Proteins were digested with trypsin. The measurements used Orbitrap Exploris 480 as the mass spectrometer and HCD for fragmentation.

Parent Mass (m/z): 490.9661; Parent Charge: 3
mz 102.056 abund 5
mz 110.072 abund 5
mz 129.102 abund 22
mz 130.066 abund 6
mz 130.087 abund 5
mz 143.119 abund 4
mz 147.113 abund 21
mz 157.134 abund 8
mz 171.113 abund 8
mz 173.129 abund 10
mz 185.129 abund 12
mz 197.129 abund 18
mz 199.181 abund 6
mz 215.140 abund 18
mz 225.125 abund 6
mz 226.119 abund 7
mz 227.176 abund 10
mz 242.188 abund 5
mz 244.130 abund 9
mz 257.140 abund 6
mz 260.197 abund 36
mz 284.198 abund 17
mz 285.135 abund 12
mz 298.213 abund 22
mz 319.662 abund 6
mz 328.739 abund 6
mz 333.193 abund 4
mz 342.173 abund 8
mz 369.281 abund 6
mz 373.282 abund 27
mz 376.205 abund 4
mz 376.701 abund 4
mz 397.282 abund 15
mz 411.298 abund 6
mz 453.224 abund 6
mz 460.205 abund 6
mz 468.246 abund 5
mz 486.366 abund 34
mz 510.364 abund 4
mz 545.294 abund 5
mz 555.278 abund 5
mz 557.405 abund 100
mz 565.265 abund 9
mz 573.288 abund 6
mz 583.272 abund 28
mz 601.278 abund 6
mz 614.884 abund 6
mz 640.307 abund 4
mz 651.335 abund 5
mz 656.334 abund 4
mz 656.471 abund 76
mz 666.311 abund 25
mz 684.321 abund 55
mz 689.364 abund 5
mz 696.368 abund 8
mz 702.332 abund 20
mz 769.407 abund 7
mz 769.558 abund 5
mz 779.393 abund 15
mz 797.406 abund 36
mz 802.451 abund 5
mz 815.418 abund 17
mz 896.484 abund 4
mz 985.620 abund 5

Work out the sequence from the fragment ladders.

Charge 3+ and m/z 490.9661 put the neutral mass of the precursor at 1469.876 Da.

y ladder as read from the C-terminus, with water plus a proton (19.018) as the base:
y1 147.113: +128.095 = K
y2 260.197: +113.084 = L/I
y3 373.282: +113.085 = L/I
y4 486.366: +113.084 = L/I
y5 557.405: +71.039 = A
y6 656.471: +99.066 = V
y7 769.558: +113.087 = L/I
y9 985.620: +216.062 = a gap (could be D + T, or E + S, in either order)
Between the last y ion and the whole peptide (MH+): 485.26 = unidentified residues

Beginning at a proton (1.007), read the b ions from the N-terminus:
b? 601.278: +600.271 = unidentified residues
b? 702.332: +101.054 = T
b? 815.418: +113.086 = L/I

Between the cleavages of b 601.278 and y 985.620, by the precursor mass: 115.01 = D

Sequence with mass gaps: [gap 485.26]DTLVALLLK. Read L as L or I.

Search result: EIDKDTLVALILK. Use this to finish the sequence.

EIDK weighs 485.249, for the gap of 485.26.
The peptide's calculated mass is 1469.870 Da.

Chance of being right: 99%
Peak labels: 102.06 a1, 129.10 y1-H2O, 130.09 y1-NH3, 143.12 int VA-CO, 147.11 y1, 157.13 int AL-CO, 171.11 int VA, 185.13 int AL, 199.18 int LI-CO, 215.14 a2, 225.13 b2-H2O, 227.18 int LI, 242.19 y2-H2O, 244.13 int DK, 260.20 y2, 284.20 int LVA, 298.21 int ALI, 328.74 y6^2, 373.28 y3, 397.28 int LVAL, 411.30 int ALIL, 460.21 int DKDT, 468.25 b4-H2O, 486.37 y4, 557.41 y5, 573.29 a5, 583.27 b5-H2O, 601.28 b5, 614.88 y11^2, 656.47 y6, 684.32 b6-H2O, 702.33 b6, 769.56 y7, 797.41 b7-H2O, 815.42 b7, 896.48 b8-H2O, 985.62 y9